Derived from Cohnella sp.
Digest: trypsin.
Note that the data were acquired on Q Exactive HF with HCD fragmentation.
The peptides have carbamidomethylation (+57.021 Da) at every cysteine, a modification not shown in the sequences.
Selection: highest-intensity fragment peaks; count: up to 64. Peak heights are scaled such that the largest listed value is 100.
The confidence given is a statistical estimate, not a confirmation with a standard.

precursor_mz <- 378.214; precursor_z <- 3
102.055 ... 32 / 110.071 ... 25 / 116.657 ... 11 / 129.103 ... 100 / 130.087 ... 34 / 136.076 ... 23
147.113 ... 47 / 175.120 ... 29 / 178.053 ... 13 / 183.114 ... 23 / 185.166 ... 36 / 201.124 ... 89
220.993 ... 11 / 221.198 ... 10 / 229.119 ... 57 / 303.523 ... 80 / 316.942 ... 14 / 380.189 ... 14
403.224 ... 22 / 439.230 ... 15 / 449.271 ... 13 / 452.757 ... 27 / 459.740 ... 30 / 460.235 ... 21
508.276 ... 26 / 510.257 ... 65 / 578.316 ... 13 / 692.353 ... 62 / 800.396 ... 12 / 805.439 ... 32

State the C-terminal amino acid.
Lysine (K).

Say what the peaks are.
102.06 [Imm-E], 129.10 [y1-H2O], 130.09 [y1-NH3], 147.11 [y1], 201.12 [a2], 229.12 [b2], 403.22 [y7^2], 449.27 [y4], 452.76 [y8^2], 508.28 [y9-H2O^2], 578.32 [y5], 692.35 [y6], 805.44 [y7]

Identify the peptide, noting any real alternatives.
VEVLNESSKK (prob. 0.99)

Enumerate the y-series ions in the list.
y1, y4, y5, y6, y7 and y8.